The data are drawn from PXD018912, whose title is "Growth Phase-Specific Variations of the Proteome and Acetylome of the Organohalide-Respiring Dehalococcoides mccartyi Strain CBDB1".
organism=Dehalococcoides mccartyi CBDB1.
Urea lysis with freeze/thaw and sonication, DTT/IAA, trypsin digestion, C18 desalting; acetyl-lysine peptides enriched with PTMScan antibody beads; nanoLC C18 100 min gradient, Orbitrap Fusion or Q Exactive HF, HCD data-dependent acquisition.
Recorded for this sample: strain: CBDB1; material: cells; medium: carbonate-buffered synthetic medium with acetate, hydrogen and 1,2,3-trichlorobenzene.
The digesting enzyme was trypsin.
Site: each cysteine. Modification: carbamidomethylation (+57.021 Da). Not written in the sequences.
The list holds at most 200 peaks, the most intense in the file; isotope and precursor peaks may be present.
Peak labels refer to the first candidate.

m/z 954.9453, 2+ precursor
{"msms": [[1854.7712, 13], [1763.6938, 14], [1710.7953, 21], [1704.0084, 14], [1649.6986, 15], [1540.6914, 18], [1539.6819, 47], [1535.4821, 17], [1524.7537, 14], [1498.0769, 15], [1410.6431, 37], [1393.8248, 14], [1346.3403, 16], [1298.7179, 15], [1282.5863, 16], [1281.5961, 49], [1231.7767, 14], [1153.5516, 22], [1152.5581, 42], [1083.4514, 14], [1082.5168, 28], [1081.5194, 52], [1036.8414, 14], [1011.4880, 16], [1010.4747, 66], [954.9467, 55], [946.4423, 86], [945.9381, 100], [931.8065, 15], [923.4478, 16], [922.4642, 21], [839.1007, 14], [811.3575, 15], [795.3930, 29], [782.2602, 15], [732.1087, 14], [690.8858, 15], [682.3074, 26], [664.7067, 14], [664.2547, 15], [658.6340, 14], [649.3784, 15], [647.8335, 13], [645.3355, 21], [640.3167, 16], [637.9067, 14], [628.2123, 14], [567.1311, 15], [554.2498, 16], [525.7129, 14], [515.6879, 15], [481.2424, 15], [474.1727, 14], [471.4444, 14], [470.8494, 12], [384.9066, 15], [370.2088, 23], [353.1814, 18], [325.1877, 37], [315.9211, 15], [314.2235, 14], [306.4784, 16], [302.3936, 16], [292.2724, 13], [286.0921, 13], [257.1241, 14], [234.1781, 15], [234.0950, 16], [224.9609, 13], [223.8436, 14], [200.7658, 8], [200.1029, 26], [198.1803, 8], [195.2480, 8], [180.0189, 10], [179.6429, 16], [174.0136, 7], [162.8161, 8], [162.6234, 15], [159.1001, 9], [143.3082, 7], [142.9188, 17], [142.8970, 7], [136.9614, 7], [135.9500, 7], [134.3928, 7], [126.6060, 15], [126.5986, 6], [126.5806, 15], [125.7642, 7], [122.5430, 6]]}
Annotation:
- 554.2498: y4
- 682.3074: y5
- 795.3930: y6
- 923.4478: y7
- 1010.4747: y8
- 1081.5194: y9
- 1152.5581: y10
- 1281.5961: y11
- 1410.6431: y12
- 1539.6819: y13
- 200.1029: b2
- 257.1241: b3
- 370.2088: b4
- 353.1814: b4-NH3
- 481.2424: b5-H2O
- 811.3575: b8-NH3
- 945.9381: precursor-H2O^2
- 954.9467: precursor^2
- 946.4423: precursor-H2O^2 iso1
- 1082.5168: y9 iso1
- 1153.5516: y10 iso1
- 1540.6914: y13 iso1
Candidate: QAGIEEEAASQLQDYEK
Posterior probability: 0.99
Could also be: n/a
Mass error: +0.6 ppm | Bonds covered: 12 of 16 | Stretches of unproven order: Q1-A2, D14-K17